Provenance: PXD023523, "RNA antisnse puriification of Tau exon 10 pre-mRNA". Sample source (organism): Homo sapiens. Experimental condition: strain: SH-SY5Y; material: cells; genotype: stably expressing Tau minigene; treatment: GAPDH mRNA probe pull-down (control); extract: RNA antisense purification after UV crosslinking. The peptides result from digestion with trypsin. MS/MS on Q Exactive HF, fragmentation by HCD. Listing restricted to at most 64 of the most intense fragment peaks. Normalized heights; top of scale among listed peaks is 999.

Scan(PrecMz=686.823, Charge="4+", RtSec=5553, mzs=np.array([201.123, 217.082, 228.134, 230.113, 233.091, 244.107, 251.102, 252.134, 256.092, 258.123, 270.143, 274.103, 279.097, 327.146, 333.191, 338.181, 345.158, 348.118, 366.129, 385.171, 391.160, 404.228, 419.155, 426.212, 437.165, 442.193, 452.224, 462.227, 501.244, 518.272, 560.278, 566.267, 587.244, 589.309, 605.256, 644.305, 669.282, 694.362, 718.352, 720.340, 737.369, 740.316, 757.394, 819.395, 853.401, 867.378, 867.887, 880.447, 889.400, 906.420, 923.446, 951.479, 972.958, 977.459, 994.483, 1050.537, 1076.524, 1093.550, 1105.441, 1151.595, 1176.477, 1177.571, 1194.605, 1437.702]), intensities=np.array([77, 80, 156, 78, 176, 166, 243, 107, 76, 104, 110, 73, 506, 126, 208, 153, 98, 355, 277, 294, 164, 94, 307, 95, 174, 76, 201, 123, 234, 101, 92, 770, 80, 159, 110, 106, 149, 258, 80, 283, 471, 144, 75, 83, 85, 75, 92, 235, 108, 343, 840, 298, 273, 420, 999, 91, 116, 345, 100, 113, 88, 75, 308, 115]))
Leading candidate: YDSAPATDGSGTALGWTVAWK[Carbamyl]NNYR
Certainty: 0.90
PTMs: carbamylation on K21; Explained intensity: 71%; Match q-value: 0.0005; Organism: Streptomyces avidinii
What each peak is: 201.123 internal TV; 217.082 internal TD; 230.113 internal GTA; 244.107 internal GW; 251.102 a_2; 252.134 internal PAT-H2O; 256.092 internal DSA-H2O; 258.123 internal AW; 270.143 internal PAT; 274.103 internal DSA; 279.097 b_2; 327.146 internal GWT-H2O; 338.181 y_2; 345.158 internal GWT; 348.118 b_3-H2O; 366.129 b_3; 385.171 internal PATD; 419.155 b_4-H2O; 437.165 b_4; 442.193 internal PATDG; 452.224 y_3; 462.227 y_6^2; 566.267 y_4; 587.244 b_6-H2O; 605.256 b_6; 720.340 y_5-NH3; 737.369 y_5; 906.420 y_6-NH3; 923.446 y_6; 977.459 y_7-NH3; 994.483 y_7; 1076.524 y_8-NH3; 1093.550 y_8; 1105.441 b_12-H2O; 1176.477 b_13-H2O; 1177.571 y_9-NH3; 1194.605 y_9; 1437.702 y_11